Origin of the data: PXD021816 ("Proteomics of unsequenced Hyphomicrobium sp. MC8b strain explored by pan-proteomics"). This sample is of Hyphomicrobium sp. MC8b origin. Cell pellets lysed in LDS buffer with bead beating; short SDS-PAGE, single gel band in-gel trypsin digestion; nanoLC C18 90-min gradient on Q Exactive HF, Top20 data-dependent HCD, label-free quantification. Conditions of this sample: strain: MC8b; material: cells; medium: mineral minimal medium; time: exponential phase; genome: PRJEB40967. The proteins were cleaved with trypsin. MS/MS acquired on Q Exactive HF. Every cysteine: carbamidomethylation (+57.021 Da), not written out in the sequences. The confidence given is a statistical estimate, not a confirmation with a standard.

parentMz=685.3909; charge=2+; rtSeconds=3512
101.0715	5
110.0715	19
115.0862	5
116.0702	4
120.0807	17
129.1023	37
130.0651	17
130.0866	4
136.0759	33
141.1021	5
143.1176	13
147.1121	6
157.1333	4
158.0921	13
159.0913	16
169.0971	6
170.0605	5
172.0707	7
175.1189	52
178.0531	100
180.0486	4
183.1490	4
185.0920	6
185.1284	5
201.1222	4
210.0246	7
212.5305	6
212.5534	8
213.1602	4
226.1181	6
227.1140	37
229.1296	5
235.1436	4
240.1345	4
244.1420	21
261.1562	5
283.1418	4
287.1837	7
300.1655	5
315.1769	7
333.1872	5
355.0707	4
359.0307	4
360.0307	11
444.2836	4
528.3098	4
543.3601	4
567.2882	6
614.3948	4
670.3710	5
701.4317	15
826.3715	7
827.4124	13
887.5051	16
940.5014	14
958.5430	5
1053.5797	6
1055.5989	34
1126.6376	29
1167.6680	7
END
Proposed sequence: SRAPAWSALIAAR (0.99)
Error: +3.4 ppm
Explained intensity: 46%
Source protein: Group 1 glycosyl transferase (HYPDE_24478, N0B7T1)
Position in protein: 94-106
Measured neutral mass: 1368.767 Da
Stretches of unproven order: S1-R2
Peaks accounted for: 175.1189 = y(1); 227.1140 = b(2)-17; 1055.5989 = y(10); 1126.6376 = y(11); 244.1420 = b(2); 159.0913 = immonium W; 887.5051 = y(8); 701.4317 = y(7); 940.5014 = b(9); 827.4124 = b(8); 158.0921 = y(1)-17; 315.1769 = b(3); 287.1837 = a(3); 169.0971 = int AP; 1053.5797 = b(10); 141.1021 = int AP-28; 958.5430 = y(9); 300.1655 = y(3)-17; 229.1296 = y(2)-17; 185.1284 = int AL; 528.3098 = y(10)^2+; 543.3601 = y(5); 240.1345 = int APA; 614.3948 = y(6); 157.1333 = int AL-28